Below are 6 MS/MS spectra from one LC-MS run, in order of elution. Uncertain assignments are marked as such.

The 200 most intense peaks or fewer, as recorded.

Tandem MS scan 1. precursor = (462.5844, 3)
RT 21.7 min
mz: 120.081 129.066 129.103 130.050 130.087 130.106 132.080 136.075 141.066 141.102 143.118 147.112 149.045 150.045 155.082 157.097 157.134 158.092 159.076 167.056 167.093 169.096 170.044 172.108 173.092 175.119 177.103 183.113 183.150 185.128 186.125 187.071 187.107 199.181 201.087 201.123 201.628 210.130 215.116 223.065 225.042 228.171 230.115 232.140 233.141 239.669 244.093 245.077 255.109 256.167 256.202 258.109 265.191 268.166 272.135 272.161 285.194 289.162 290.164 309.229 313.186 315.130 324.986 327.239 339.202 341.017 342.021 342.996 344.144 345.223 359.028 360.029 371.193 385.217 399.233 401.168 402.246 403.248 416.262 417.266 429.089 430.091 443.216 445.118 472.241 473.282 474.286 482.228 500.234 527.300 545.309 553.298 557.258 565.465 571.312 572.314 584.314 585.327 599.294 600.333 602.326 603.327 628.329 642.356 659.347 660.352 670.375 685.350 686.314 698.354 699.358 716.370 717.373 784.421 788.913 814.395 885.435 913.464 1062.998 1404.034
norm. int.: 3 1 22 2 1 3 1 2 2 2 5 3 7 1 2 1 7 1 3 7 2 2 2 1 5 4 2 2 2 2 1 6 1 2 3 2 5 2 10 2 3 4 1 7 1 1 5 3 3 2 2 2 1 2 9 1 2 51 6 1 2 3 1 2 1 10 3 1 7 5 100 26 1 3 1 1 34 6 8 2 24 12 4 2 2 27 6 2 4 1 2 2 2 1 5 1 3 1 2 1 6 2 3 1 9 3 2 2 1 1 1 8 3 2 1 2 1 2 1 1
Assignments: none made
Ranked matches: not identified

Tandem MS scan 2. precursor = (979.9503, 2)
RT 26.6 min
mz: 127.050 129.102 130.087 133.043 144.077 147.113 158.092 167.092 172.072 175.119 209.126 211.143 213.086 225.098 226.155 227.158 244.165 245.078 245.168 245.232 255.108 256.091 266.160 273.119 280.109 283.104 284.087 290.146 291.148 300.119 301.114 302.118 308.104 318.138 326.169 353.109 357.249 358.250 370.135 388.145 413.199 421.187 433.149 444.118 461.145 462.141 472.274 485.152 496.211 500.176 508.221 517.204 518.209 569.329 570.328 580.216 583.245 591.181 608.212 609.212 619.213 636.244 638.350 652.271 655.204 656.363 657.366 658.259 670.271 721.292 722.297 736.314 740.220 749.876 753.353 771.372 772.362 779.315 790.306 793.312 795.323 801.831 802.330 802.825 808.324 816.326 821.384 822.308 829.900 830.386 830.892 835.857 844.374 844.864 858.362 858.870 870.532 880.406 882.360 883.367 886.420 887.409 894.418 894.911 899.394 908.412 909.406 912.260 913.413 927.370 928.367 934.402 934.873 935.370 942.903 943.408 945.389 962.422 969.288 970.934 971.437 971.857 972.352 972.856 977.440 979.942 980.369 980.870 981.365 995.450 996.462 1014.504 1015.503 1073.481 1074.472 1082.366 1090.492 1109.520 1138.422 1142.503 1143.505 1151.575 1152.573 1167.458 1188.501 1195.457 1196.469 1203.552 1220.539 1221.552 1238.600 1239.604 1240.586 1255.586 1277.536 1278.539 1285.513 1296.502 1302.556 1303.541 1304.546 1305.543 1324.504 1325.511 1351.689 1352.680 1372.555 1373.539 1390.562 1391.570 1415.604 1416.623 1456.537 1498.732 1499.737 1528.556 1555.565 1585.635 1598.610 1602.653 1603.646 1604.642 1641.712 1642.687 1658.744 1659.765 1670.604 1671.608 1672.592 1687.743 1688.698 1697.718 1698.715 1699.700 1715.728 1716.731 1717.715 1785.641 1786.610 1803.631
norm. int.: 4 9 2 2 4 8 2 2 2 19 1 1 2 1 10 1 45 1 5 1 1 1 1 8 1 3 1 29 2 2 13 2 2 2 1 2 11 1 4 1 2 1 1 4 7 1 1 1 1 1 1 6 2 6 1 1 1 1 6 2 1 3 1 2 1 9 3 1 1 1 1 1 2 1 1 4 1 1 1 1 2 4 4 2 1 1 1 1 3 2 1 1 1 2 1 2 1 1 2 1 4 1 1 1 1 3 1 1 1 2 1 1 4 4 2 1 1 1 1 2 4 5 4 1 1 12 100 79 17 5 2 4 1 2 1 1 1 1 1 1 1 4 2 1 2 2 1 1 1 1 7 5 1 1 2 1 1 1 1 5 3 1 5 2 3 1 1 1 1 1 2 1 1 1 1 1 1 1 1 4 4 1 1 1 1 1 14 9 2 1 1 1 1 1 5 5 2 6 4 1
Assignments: 129.102: y1-H2O; 130.087: y1-NH3; 133.043: immonium C(cam); 147.113: y1; 211.143: internal LP; 213.086: internal PD; 225.098: internal SH; 226.155: y2-H2O; 227.158: y2-H2O 13C; 244.165: y2; 245.168: y2 13C; 266.160: internal HK; 273.119: a2; 280.109: internal C[+57.0215]F-CO; 283.104: b2-H2O; 284.087: b2-NH3; 300.119: internal DSP; 301.114: b2; 302.118: b2 13C; 308.104: internal C[+57.0215]F; 326.169: internal PDL; 357.249: y3; 358.250: y3 13C; 421.187: internal C[+57.0215]FL; 433.149: a3; 444.118: b3-NH3; 461.145: b3; 472.274: y4; 496.211: internal HKDD; 508.221: internal C[+57.0215]FLS; 569.329: y5; 570.328: y5 13C; 580.216: a4; 591.181: b4-NH3; 608.212: b4; 609.212: b4 13C; 638.350: y6-H2O; 652.271: b10^2; 656.363: y6; 657.366: y6 13C; 721.292: b5; 722.297: b5 13C; 749.876: y13^2; 790.306: b6-H2O; 793.312: b13-NH3^2; 801.831: b13^2; 802.330: b13^2 13C; 802.825: b13^2 13C2; 808.324: b6; 821.384: y14-NH3^2; 829.900: y14^2; 858.362: b14^2; 858.870: b14^2 13C; 886.420: y8; 927.370: b7-H2O; 928.367: b7-H2O 13C; 945.389: b7; 970.934: parent-H2O^2; 971.437: parent-NH3^2; 979.942: parent^2; 1014.504: y9; 1015.503: y9 13C; 1073.481: b8; 1151.575: y10; 1152.573: y10 13C; 1188.501: b9; 1238.600: y11; 1239.604: y11 13C; 1285.513: b10-H2O; 1303.541: b10; 1304.546: b10 13C; 1305.543: b10 13C2; 1351.689: y12; 1372.555: b11-H2O; 1373.539: b11-NH3; 1390.562: b11; 1391.570: b11 13C; 1498.732: y13; 1499.737: y13 13C; 1585.635: b13-NH3; 1602.653: b13; 1603.646: b13 13C; 1604.642: b13 13C2; 1687.743: a14; 1697.718: b14-H2O; 1698.715: b14-NH3; 1715.728: b14; 1716.731: b14 13C
Ranked matches:
  NE[+57.0215]C[+57.0215]FLSHKDDSPDLPK [50%]
  [+57.0215]-NEC[+57.0215]FLSHKDDSPDLPK [30%]

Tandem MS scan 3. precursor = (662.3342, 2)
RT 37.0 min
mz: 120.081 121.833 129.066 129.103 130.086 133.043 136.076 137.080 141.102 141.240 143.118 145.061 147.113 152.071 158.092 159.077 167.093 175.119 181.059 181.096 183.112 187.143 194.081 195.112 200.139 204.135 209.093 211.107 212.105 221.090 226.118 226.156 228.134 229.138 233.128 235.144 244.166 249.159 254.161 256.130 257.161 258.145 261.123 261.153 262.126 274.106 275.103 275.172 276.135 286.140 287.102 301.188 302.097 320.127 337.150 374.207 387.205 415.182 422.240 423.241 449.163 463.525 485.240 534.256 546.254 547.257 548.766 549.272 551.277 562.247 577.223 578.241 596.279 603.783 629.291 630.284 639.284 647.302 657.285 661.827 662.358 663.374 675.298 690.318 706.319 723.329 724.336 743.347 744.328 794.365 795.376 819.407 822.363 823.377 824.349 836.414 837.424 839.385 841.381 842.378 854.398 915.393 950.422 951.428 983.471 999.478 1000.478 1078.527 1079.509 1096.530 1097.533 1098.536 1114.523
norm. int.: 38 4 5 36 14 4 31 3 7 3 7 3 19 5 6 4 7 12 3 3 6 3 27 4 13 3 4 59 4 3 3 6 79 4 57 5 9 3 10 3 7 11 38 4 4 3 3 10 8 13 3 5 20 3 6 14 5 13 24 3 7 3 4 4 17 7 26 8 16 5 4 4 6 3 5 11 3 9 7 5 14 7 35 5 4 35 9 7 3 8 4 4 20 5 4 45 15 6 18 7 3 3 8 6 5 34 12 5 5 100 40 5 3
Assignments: 120.081: immonium F; 129.103: y1-H2O; 130.086: y1-NH3; 136.076: immonium Y; 137.080: immonium Y 13C; 147.113: y1; 200.139: a2; 211.107: b2-NH3; 226.118: internal QP; 228.134: b2; 229.138: b2 13C; 233.128: internal PY-CO; 257.161: y2-H2O; 258.145: y2-NH3; 261.123: internal PY; 262.126: internal PY 13C; 275.172: y2; 276.135: internal FQ; 286.140: internal LD[+57.0215]; 302.097: internal D[+57.0215]E; 374.207: internal PYL; 415.182: internal LD[+57.0215]E; 422.240: y3; 423.241: y3 13C; 449.163: internal D[+57.0215]EF; 534.256: y4-NH3; 546.254: internal PYLD[+57.0215]; 547.257: internal PYLD[+57.0215] 13C; 548.766: y8^2; 549.272: y8^2 13C; 551.277: y4; 562.247: internal LD[+57.0215]EF; 577.223: internal D[+57.0215]EFQ; 578.241: internal YLD[+57.0215]E; 675.298: internal PYLD[+57.0215]E; 723.329: y5; 724.336: y5 13C; 822.363: internal PYLD[+57.0215]EF; 836.414: y6; 837.424: y6 13C; 999.478: y7; 1000.478: y7 13C; 1078.527: y8-H2O; 1079.509: y8-NH3; 1096.530: y8; 1097.533: y8 13C; 1098.536: y8 13C2
Ranked matches:
  VQPYLD[+57.0215]EFQK [75%]

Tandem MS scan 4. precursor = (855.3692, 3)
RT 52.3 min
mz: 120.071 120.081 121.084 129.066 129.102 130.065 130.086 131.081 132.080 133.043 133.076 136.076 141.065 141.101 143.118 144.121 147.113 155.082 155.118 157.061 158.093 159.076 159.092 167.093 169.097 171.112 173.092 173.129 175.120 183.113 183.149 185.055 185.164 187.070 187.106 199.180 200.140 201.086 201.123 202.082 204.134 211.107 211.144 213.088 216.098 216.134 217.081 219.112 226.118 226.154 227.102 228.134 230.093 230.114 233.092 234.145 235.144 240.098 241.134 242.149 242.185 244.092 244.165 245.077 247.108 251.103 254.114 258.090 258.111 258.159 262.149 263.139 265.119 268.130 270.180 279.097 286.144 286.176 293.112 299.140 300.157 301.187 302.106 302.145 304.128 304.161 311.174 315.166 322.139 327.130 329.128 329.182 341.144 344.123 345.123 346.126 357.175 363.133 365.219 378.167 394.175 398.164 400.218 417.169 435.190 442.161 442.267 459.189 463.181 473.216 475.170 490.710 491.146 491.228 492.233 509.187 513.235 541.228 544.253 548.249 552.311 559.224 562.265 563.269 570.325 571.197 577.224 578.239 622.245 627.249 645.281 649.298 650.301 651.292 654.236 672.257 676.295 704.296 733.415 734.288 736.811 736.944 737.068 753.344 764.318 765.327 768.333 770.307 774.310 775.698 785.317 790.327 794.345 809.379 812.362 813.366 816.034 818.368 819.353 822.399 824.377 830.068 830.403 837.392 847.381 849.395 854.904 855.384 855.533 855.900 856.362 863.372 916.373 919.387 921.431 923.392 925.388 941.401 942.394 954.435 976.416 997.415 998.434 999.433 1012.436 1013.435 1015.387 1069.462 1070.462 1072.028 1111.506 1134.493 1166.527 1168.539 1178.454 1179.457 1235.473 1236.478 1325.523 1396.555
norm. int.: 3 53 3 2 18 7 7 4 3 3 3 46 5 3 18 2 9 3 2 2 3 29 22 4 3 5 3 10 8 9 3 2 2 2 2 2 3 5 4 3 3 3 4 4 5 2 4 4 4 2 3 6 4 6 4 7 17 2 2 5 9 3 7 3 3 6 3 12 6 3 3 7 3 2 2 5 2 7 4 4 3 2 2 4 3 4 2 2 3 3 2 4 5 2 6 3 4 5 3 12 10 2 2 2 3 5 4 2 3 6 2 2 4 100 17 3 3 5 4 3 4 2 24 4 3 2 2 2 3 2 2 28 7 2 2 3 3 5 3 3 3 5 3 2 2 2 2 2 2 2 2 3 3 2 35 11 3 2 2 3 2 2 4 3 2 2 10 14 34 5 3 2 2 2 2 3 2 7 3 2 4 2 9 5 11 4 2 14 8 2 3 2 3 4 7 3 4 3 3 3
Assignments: 120.081: immonium F; 121.084: immonium F 13C; 129.102: y1-H2O; 130.086: y1-NH3; 131.081: internal SA-CO; 133.043: immonium C(cam); 136.076: immonium Y; 141.065: internal SA-H2O; 141.101: internal AP-CO; 143.118: internal AV-CO; 144.121: internal AV-CO 13C; 147.113: y1; 159.076: internal SA; 169.097: internal AP; 171.112: internal AV; 216.134: y2-H2O; 217.081: internal TD; 219.112: internal FA; 230.114: internal AE[+57.0215]-CO; 233.092: internal YS-H2O; 234.145: y2; 235.144: a2; 240.098: internal AE[+57.0215]-H2O; 242.149: internal AVA; 245.077: internal DE; 251.103: internal YS; 258.090: internal PC[+57.0215]; 258.111: internal AE[+57.0215]; 263.139: b2; 265.119: internal YE-CO; 279.097: internal YD; 293.112: internal YE; 304.128: internal YSA-H2O; 322.139: internal YSA; 329.128: internal APC[+57.0215]; 345.123: internal PC[+57.0215]S; 346.126: internal ETD; 357.175: internal VAE[+57.0215]; 378.167: b3; 394.175: y3; 442.161: internal YDY; 463.181: internal DEFA; 473.216: y4-H2O; 475.170: internal ETDE; 490.710: y8-H2O^2; 491.228: y4; 492.233: y4 13C; 509.187: internal YETD; 513.235: a4; 541.228: b4; 544.253: y5-H2O; 562.265: y5; 563.269: y5 13C; 649.298: y6; 650.301: y6 13C; 676.295: a5; 704.296: b5; 794.345: y7-H2O; 812.362: y7; 813.366: y7 13C; 916.373: b7-H2O; 998.434: y8; 999.433: y8 13C; 1012.436: y17^2; 1069.462: y9; 1070.462: y9 13C; 1168.539: y10; 1178.454: b9; 1179.457: b9 13C; 1325.523: b10; 1396.555: b11
Ranked matches:
  VYDYYETDEFAVAE[+57.0215]YSAPC[+57.0215]SK [45%]

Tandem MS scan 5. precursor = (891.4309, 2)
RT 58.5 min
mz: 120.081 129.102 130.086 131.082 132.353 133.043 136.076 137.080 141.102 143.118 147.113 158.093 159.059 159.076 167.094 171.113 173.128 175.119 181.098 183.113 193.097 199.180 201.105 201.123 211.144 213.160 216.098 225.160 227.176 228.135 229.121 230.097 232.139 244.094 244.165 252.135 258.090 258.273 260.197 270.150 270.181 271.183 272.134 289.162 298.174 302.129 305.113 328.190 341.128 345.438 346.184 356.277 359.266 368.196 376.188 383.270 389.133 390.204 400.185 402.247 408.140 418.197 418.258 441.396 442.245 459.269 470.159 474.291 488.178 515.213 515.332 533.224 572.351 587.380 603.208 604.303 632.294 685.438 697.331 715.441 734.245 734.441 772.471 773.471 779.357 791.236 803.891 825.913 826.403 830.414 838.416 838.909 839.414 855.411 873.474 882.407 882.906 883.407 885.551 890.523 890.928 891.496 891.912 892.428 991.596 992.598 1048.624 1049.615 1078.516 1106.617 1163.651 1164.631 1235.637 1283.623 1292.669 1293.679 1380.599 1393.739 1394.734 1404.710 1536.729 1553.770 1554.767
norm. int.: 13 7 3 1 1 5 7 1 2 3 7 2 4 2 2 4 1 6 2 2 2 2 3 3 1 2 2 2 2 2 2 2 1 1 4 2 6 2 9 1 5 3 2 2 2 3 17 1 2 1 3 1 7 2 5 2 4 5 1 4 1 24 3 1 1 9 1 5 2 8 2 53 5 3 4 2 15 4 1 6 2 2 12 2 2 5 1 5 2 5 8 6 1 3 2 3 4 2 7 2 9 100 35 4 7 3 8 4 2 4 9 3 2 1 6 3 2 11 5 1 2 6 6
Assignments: none made
Ranked matches: no reliable match

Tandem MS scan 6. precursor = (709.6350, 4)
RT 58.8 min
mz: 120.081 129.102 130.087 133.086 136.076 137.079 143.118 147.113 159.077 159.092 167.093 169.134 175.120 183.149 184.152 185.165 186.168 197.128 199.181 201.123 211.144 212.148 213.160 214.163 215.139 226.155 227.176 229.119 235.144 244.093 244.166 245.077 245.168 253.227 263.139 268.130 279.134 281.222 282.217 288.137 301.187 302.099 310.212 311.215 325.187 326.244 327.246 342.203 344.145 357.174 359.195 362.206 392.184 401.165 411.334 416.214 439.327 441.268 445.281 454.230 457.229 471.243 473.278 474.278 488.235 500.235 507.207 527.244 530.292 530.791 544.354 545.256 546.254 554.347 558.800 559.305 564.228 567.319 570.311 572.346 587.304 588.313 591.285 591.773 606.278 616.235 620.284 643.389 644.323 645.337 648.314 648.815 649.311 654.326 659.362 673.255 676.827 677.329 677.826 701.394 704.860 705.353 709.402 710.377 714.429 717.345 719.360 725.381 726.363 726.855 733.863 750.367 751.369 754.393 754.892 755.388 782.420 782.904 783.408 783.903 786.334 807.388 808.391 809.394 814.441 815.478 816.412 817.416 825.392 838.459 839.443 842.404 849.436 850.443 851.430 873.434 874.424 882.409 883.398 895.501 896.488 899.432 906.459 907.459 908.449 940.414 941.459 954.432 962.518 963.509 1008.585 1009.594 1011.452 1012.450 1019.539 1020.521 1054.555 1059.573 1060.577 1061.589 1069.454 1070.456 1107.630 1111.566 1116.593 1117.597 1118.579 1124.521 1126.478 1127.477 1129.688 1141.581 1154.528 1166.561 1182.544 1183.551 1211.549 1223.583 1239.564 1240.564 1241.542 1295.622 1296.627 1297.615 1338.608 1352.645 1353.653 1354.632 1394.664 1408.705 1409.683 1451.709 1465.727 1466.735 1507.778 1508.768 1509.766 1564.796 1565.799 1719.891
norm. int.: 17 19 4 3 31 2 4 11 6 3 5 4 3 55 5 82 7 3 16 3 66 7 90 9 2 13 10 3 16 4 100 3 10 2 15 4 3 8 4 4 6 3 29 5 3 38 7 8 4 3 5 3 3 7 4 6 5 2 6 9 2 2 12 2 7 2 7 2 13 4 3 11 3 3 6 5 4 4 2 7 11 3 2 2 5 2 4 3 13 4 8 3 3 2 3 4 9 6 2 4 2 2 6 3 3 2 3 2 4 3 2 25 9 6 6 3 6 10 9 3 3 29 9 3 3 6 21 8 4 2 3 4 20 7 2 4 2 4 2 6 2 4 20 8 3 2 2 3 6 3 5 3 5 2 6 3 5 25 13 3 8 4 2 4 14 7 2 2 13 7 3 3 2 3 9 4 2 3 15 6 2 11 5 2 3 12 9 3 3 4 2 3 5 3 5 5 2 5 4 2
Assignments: 120.081: immonium F; 129.102: y1-H2O; 130.087: y1-NH3; 136.076: immonium Y; 137.079: immonium Y 13C; 147.113: y1; 169.134: internal VP-CO; 183.149: internal PL-CO; 184.152: internal PL-CO 13C; 185.165: a2; 186.168: a2 13C; 197.128: internal VP; 199.181: internal LL-CO; 201.123: internal LD-CO; 211.144: internal PL; 212.148: internal PL 13C; 213.160: b2; 214.163: b2 13C; 226.155: y2-H2O; 227.176: internal LL; 229.119: internal LD; 235.144: internal VY-CO; 244.093: internal NE; 244.166: y2; 245.077: internal DE; 245.168: y2 13C; 263.139: internal VY; 302.099: internal ED[+57.0215]; 310.212: internal LVP; 311.215: internal LVP 13C; 325.187: internal PLN; 326.244: b3; 327.246: b3 13C; 342.203: internal LLD; 357.174: internal LNE; 362.206: internal VYV; 392.184: internal YVE; 401.165: internal VED[+57.0215]; 411.334: a4; 416.214: y3; 439.327: b4; 441.268: internal VLLD; 454.230: internal PLNE; 471.243: internal LLDE; 473.278: internal PLVY; 474.278: internal PLVY 13C; 527.244: y4-H2O; 545.256: y4; 558.800: y9^2; 559.305: y9^2 13C; 564.228: internal YVED[+57.0215]; 572.346: internal PLVYV; 644.323: y5; 754.393: b13^2; 754.892: b13^2 13C; 755.388: b13^2 13C2; 807.388: y6; 808.391: y6 13C; 809.394: y6 13C2; 906.459: y7; 907.459: y7 13C; 1019.539: y8; 1054.555: b9; 1116.593: y9; 1117.597: y9 13C; 1141.581: y19^2; 1507.778: b13
Ranked matches:
  IVLLDESFHPLNELVPLVYVED[+57.0215]PK [35%]
  IVLLDESFHPLNELVPLVYVE[+57.0215]DPK [15%]
  IVLLDESFHPLNE[+57.0215]LVPLVYVEDPK [10%]
  IVLLDESFH[+57.0215]PLNELVPLVYVEDPK [5%]

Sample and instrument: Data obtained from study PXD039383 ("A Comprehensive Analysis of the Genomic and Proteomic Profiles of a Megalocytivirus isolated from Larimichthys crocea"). Source organism: Megalocytivirus sp. Genome sequencing and label-free proteomics of a megalocytivirus strain isolated from large yellow croaker, aimed at cataloguing the viral proteins. One run analyses the supernatant of virus-infected MFF-1 cells and one analyses sucrose-gradient purified virions. Lysis in urea/SDS buffer, reduction with DTT, alkylation with iodoacetamide, acetone precipitation, trypsin digestion, C18 desalting; nanoLC C18 with Q Exactive HF, data-dependent acquisition, m/z 350-1500. Conditions of this sample: strain: FD201807; material: supernatant of virus-infected cells; genome: OQ475017. The proteins were cleaved with trypsin. The mass spectrometer used was Q Exactive HF, with HCD as the fragmentation method.